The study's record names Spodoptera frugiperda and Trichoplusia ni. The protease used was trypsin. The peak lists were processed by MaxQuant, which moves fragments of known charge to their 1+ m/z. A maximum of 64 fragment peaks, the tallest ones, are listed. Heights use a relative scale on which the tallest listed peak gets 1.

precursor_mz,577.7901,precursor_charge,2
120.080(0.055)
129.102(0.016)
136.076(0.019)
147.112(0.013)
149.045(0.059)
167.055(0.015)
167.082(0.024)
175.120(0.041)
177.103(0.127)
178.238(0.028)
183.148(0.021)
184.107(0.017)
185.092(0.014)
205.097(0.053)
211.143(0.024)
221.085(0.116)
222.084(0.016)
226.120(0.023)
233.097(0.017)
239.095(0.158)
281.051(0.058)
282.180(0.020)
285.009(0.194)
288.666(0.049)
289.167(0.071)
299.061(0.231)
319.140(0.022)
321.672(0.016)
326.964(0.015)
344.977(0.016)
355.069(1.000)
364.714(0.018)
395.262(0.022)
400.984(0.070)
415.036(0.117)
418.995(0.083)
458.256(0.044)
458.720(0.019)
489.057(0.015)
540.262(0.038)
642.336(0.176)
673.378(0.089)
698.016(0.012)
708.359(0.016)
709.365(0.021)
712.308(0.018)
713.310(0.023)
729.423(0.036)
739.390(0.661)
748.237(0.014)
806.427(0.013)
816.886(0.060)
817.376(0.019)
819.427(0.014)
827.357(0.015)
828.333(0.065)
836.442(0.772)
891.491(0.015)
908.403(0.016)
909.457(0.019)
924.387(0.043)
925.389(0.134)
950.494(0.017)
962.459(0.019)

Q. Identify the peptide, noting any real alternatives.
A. GFNPPPSPWR
Reliability: very high, 99%

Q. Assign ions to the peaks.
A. 175.120 [y(1) +R] | 458.256 [y(3) +PW] | 642.336 [y(5) +PS] | 321.672 [y(5)++] | 739.390 [y(6) +P] | 836.442 [y(7) +P] | 950.494 [y(8) +N] | 205.097 [b(2) +GF] | 319.140 [b(3) +N] | 962.459 [b(9)-H2O] | 177.103 [a(2)] | 120.080 [F immonium]

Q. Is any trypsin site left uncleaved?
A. Zero missed sites.

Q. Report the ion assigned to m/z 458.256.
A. The signal at m/z 458.256 corresponds to y(3), namely the last 3 residues (PWR), charge 1+.

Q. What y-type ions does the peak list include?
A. y1, y3, y5, y6, y7 and y8.